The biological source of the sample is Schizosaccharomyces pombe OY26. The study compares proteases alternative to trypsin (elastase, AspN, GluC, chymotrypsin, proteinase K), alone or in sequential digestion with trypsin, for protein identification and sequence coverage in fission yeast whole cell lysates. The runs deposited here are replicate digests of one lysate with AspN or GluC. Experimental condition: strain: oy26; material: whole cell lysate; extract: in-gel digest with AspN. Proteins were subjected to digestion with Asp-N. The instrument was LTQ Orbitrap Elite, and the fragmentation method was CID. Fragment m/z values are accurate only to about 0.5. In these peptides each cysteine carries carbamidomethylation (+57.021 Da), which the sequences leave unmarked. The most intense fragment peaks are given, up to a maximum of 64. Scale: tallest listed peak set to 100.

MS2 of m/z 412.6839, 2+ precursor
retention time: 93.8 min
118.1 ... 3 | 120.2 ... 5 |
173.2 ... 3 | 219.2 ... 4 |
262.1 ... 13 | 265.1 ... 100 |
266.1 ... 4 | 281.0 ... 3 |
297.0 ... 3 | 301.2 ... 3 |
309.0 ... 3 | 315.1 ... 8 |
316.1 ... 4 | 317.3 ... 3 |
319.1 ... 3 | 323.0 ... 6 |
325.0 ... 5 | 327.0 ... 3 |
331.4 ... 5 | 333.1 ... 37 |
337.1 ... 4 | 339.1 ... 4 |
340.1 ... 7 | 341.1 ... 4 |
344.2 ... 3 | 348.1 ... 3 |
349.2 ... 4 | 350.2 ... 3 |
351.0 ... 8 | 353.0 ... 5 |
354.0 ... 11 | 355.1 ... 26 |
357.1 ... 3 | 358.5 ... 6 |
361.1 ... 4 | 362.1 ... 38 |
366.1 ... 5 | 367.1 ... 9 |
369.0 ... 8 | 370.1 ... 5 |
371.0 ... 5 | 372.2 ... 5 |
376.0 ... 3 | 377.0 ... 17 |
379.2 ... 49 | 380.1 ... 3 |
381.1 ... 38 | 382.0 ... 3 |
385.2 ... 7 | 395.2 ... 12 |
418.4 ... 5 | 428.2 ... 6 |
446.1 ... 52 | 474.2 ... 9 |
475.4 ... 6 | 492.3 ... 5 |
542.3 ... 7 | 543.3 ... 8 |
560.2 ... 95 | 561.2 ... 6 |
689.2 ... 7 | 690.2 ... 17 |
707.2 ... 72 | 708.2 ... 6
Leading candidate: DGCLNFV (near certain)
Modified residues: only the fixed ones
Calculated mass: 823.3534 Da
Bond coverage: 5 of 6
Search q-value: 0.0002
Peak identities:
118.1 ... 3 "y1" | 120.2 ... 5 "unknown" |
173.2 ... 3 "b2" | 219.2 ... 4 "unknown" |
262.1 ... 13 "unknown" | 265.1 ... 100 "y2" |
266.1 ... 4 "unknown" | 281.0 ... 3 "unknown" |
297.0 ... 3 "unknown" | 301.2 ... 3 "unknown" |
309.0 ... 3 "unknown" | 315.1 ... 8 "b3-H2O" |
316.1 ... 4 "unknown" | 317.3 ... 3 "unknown" |
319.1 ... 3 "unknown" | 323.0 ... 6 "unknown" |
325.0 ... 5 "unknown" | 327.0 ... 3 "unknown" |
331.4 ... 5 "unknown" | 333.1 ... 37 "b3" |
337.1 ... 4 "unknown" | 339.1 ... 4 "unknown" |
340.1 ... 7 "unknown" | 341.1 ... 4 "unknown" |
344.2 ... 3 "unknown" | 348.1 ... 3 "unknown" |
349.2 ... 4 "unknown" | 350.2 ... 3 "unknown" |
351.0 ... 8 "unknown" | 353.0 ... 5 "unknown" |
354.0 ... 11 "unknown" | 355.1 ... 26 "unknown" |
357.1 ... 3 "unknown" | 358.5 ... 6 "unknown" |
361.1 ... 4 "unknown" | 362.1 ... 38 "y3-NH3" |
366.1 ... 5 "unknown" | 367.1 ... 9 "unknown" |
369.0 ... 8 "unknown" | 370.1 ... 5 "unknown" |
371.0 ... 5 "unknown" | 372.2 ... 5 "unknown" |
376.0 ... 3 "unknown" | 377.0 ... 17 "unknown" |
379.2 ... 49 "y3" | 380.1 ... 3 "y3 M+1" |
381.1 ... 38 "unknown" | 382.0 ... 3 "unknown" |
385.2 ... 7 "unknown" | 395.2 ... 12 "unknown" |
418.4 ... 5 "unknown" | 428.2 ... 6 "b4-H2O" |
446.1 ... 52 "b4" | 474.2 ... 9 "y4-H2O" |
475.4 ... 6 "unknown" | 492.3 ... 5 "y4" |
542.3 ... 7 "b5-H2O" | 543.3 ... 8 "unknown" |
560.2 ... 95 "b5" | 561.2 ... 6 "b5 M+1" |
689.2 ... 7 "b6-H2O" | 690.2 ... 17 "b6-NH3" |
707.2 ... 72 "b6" | 708.2 ... 6 "b6 M+1"